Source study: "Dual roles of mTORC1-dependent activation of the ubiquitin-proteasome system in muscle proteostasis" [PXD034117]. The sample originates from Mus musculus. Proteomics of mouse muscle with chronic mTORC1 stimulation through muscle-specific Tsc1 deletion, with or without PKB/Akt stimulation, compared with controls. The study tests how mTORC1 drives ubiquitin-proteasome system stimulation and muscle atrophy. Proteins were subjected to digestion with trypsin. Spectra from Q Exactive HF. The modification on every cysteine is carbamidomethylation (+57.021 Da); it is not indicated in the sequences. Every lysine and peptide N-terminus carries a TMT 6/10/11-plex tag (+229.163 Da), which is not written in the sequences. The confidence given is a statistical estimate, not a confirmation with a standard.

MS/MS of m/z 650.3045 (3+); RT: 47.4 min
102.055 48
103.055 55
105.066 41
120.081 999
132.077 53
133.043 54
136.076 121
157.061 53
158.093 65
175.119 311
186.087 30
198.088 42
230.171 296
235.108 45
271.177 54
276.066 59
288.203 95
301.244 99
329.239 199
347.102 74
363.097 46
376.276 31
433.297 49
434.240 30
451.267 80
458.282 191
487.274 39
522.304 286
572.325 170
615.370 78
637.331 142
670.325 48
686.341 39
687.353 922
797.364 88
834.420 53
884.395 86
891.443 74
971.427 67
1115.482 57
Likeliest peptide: VENDFGSSSCDAYLR, very strong, 99%
Modifications: only the fixed ones
Formula: C79[13C]4H126N21[15N]O30S
Calculated mass: 1947.8835 Da
Mass error: +4.2 ppm
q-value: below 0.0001
Protein match: Titin (Ttn, A2ASS6)
Location: 6103-6117
Protein's organism: Mus musculus
What each peak is:
- 102.055: imm(E)
- 120.081: imm(F)
- 133.043: imm(C(cam))
- 136.076: imm(Y)
- 158.093: y1-17
- 175.119: y1
- 230.171: intact tag
- 235.108: int(AY)
- 271.177: y2-17
- 276.066: int(CD)
- 288.203: y2
- 301.244: a1
- 329.239: b1
- 347.102: int(CDA)
- 363.097: int(SCD)
- 434.240: y3-17
- 451.267: y3
- 458.282: b2
- 522.304: y4
- 572.325: b3
- 637.331: y5
- 670.325: b4-17
- 687.353: b4
- 797.364: y6
- 834.420: b5
- 884.395: y7
- 891.443: b6
- 971.427: y8
- 1115.482: y10